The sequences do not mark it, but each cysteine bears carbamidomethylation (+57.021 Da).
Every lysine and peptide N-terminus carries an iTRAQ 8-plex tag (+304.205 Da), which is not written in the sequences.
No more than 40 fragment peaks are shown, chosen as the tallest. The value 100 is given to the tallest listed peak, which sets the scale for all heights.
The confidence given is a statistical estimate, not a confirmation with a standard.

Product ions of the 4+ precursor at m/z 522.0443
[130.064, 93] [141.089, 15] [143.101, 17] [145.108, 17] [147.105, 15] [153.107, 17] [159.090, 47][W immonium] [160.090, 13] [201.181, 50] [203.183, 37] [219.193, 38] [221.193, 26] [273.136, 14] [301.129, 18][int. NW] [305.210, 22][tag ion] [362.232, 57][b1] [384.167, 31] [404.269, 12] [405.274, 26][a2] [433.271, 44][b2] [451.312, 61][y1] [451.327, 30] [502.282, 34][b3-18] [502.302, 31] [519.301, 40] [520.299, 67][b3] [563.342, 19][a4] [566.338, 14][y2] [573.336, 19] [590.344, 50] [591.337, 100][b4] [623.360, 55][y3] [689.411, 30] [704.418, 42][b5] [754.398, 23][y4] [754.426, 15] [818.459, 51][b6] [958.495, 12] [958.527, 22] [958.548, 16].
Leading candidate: GASAINWTLIMGDK
ID confidence: confident
Chemical formula: C79[13C]14H153N23[15N]2O26S | Theoretical neutral mass: 2084.1550 Da | Error: -3.3 ppm | Explained intensity: 51% | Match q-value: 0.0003 | Source protein: Mitochondrial 10-formyltetrahydrofolate dehydrogenase (Aldh1l2, Q8K009) | Position in protein: 137-150 | Species: Mus musculus | Observed mass: 2084.148 Da

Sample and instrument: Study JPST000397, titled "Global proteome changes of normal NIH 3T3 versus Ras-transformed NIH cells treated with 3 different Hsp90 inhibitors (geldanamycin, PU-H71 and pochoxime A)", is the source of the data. Sample: Mus musculus. The proteins underwent trypsin digestion. Data acquired on TripleTOF 5600.